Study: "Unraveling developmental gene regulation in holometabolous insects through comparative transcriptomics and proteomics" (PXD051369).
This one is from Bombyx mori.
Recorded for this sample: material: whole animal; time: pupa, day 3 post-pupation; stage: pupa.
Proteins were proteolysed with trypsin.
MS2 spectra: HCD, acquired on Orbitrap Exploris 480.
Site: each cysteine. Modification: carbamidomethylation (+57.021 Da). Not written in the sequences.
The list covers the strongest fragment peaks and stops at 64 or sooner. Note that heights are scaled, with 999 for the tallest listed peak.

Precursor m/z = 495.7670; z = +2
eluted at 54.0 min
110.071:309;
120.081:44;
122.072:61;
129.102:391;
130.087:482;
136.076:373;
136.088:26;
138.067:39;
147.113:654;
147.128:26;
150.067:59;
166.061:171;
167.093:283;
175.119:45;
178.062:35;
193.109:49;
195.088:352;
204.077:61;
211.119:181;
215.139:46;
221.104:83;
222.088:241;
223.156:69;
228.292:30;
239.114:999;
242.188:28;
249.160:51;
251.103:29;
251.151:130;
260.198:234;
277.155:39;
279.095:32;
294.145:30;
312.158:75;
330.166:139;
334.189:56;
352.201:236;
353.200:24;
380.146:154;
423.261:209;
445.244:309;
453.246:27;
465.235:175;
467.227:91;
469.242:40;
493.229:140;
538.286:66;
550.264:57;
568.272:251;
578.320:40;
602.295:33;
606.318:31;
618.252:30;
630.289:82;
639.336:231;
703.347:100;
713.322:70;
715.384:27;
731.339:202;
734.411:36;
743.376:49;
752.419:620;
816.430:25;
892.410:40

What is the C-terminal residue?
K (lysine).

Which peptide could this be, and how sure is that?
THLTDYLK
Probability correct: 99%

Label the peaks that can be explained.
y1	147.113
y2	260.198
y3	423.261
y4	538.286
y5	639.336
y6	752.419
y7++	445.244
b2	239.114
b3	352.201
b4	453.246
b5	568.272
b6	731.339
y1-H2O	129.102
y1-NH3	130.087
y2-H2O	242.188
y6-H2O	734.411
b2-H2O	221.104
b3-H2O	334.189
b5-H2O	550.264
b6-H2O	713.322
a2	211.119
a6	703.347
internal LT	215.139
internal HL-CO	223.156
internal YL-CO	249.160
internal HL	251.151
internal YL	277.155
internal LTD-H2O	312.158
internal LTD	330.166
internal TDY	380.146
internal HLTD	467.227
internal LTDY	493.229
Imm-H	110.071
Imm-Y	136.076

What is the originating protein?
Nucleolar protein 58 (101742458, A0A8R2AP36), residues 270 to 277.